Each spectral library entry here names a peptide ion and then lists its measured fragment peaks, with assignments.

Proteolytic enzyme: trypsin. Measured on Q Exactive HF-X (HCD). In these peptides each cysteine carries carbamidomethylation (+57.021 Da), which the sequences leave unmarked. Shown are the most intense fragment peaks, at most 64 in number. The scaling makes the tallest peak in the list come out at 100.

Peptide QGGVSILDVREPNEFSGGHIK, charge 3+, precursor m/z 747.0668
101.073	9	a1
110.073	11	Imm-H
120.083	15	Imm-F
129.104	59	y1-H2O
130.088	8	y1-NH3
147.115	21	y1
173.131	9	int SI-CO
186.090	16	b2
201.126	7	int SI
213.163	6	?
226.085	7	b3-NH3
227.107	7	int EP
243.112	17	b3
260.202	7	y2
297.159	40	?
300.954	11	?
309.184	13	?
314.186	8	a4
324.171	9	b4-H2O
325.154	17	b4-NH3
327.134	8	?
342.182	10	b4
384.157	9	?
394.179	27	?
412.187	20	b5-NH3
417.622	7	?
468.250	9	?
506.298	7	?
507.263	12	?
567.320	7	?
576.762	8	?
605.792	7	?
640.816	17	?
654.664	8	?
680.406	8	?
685.850	11	y12++
708.705	11	?
709.042	18	?
719.847	8	?
726.382	7	y13-H2O++
735.390	100	y13++
737.865	10	?
738.893	19	b14-H2O++
741.062	89	precursor-H2O+++
745.405	8	y7
752.407	20	b8-H2O
766.454	8	?
779.406	21	?
779.905	23	?
792.902	38	y14++
828.937	9	?
849.445	67	y15++
905.985	27	y16++
932.508	7	?
940.487	8	y17-H2O++
949.508	76	y17++
981.503	7	b19-H2O++
994.563	21	?
999.044	6	y18++
1027.547	15	y19++
1056.060	11	y20++
1056.559	17	y20++ 13C
1093.622	12	?
1152.523	29	?
Posterior probability: 99%